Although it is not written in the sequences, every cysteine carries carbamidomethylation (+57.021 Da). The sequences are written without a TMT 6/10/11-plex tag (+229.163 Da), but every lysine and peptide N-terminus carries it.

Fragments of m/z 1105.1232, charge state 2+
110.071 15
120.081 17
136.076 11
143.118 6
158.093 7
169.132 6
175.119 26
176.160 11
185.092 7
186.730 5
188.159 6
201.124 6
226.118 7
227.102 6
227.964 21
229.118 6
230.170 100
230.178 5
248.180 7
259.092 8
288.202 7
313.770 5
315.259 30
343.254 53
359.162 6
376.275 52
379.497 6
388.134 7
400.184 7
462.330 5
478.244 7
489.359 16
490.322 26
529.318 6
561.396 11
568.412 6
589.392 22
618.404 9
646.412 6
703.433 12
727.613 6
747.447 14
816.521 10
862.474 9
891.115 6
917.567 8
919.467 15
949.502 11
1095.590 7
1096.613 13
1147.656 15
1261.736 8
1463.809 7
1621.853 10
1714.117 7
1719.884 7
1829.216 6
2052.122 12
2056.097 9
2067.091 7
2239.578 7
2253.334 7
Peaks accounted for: 120.081 is F immonium, 201.124 is IS internal, 230.170 is intact tag, 259.092 is EE internal, 315.259 is a1, 343.254 is b1, 376.275 is y1, 462.330 is a2, 489.359 is y2, 490.322 is b2, 561.396 is a3, 589.392 is b3, 618.404 is y3, 646.412 is b4, 703.433 is b5, 747.447 is y4, 816.521 is b6, 862.474 is y5, 917.567 is b7, 949.502 is y6, 1096.613 is parent-NH3^2, 1147.656 is b9
ID: IFVGGLTTEISDEEIK (almost certain)
Modified residues: only the fixed ones
Molecular formula: C94[13C]8H167N19[15N]2O32
Bonds covered: 14 of 15
Source protein: RNA-binding protein squid (sqd, Q08473)
Measured neutral mass: 2208.232 Da
Residues the ladder does not order: T8-E9

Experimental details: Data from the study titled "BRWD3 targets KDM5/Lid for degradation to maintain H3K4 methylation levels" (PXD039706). The analysed material came from Drosophila melanogaster. Recorded for this sample: material: embryos; time: 18-24 h after egg laying; extract: anti-HA immunoprecipitation; mixed conditions: BRWD3-HA IP and Oregon-R control IP, 3 replicates each. Proteolysis: trypsin. Tandem mass spectra were obtained on Orbitrap Fusion by means of HCD fragmentation.